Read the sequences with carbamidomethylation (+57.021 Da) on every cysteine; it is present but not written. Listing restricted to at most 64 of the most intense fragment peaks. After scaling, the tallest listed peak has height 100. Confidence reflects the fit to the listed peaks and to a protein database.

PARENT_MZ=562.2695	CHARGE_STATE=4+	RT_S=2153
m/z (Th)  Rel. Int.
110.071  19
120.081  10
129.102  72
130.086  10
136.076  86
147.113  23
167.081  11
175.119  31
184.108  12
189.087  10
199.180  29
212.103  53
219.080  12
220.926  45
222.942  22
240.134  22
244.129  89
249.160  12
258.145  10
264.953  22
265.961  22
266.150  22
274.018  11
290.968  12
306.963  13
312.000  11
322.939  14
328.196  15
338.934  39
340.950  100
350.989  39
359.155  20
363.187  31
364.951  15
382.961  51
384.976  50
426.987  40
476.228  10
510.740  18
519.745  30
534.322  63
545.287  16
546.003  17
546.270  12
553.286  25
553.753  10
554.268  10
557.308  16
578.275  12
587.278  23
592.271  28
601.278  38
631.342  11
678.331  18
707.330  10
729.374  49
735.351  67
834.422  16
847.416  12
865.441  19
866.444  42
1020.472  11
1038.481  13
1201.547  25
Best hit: VGIKHGDDESYPNVGDTVSEK
Chance of being right: 90%
Other contenders: nothing close
Mods: none
Theoretical neutral mass: 2245.0499 Da
Share of listed intensity explained: 32%
Bond coverage: 8 of 20
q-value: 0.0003
Precursor neutral mass: 2245.049 Da
Marked peaks:
147.113: y1 +K
363.187: y3 +SE
678.331: y6 +DTV
735.351: y7 +G
834.422: y8 +V
476.228: b9++
1038.481: b10 +S
519.745: b10++
1201.547: b11 +Y
601.278: b11++
130.086: y1-NH3
258.145: y2-H2O
545.287: y5-H2O
546.270: y5-NH3
1020.472: b10-H2O
510.740: b10-H2O++
592.271: b11-H2O++
129.102: a2
110.071: immonium H
136.076: immonium Y

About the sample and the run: Recorded for this sample: organism: Brassica napus; material: rapeseed protein isolate; extract: alkaline extraction, acid precipitation, soluble at pH 7.2, ultrafiltration 3 kDa. Digestion protease: trypsin. Setup: Orbitrap Exploris 480, HCD.